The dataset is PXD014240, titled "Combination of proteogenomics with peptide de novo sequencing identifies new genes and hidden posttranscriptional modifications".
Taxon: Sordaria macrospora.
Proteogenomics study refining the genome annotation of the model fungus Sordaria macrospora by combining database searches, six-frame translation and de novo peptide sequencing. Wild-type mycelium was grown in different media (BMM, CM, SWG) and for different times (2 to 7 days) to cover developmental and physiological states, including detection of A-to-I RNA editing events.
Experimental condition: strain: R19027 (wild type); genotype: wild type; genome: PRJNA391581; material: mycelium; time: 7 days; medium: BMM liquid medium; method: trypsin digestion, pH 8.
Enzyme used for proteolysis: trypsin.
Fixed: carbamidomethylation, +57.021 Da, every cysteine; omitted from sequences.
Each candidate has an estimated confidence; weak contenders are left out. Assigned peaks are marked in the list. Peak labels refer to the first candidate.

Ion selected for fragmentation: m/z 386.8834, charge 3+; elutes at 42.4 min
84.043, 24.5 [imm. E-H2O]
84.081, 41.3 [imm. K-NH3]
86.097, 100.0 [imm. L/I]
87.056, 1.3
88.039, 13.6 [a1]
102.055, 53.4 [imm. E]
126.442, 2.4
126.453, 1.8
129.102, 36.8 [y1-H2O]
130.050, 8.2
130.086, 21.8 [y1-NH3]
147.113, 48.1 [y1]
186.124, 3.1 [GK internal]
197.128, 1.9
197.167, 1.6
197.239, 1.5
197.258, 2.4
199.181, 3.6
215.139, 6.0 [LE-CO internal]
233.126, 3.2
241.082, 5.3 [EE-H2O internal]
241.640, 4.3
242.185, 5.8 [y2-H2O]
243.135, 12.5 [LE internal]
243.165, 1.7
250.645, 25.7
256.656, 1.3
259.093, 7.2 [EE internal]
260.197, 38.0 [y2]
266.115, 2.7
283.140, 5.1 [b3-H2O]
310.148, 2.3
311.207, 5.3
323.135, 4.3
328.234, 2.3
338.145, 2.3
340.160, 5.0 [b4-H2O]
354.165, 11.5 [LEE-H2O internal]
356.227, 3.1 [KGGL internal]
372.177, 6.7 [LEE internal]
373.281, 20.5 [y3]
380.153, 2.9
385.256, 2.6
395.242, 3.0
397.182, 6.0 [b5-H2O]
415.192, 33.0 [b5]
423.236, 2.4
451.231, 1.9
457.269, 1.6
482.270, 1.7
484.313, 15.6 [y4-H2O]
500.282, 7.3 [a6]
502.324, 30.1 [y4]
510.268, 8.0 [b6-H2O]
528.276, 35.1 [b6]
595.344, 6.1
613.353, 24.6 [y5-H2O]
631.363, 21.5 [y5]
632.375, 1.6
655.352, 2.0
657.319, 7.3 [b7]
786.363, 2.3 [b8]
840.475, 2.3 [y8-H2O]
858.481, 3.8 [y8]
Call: DGKGGLEELLK (0.99)
Modifications: none | Elemental formula: C50H87N13O18 | Calculated monoisotopic mass: 1157.6292 Da | Precursor error: -0.7 ppm | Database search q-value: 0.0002 | Source protein: D-3-phosphoglycerate dehydrogenase (SMACR_03452, A0A8S8ZXM4) | Protein positions: 241-251 | Taxon: Sordaria macrospora | Order not shown by the fragments: D1-K3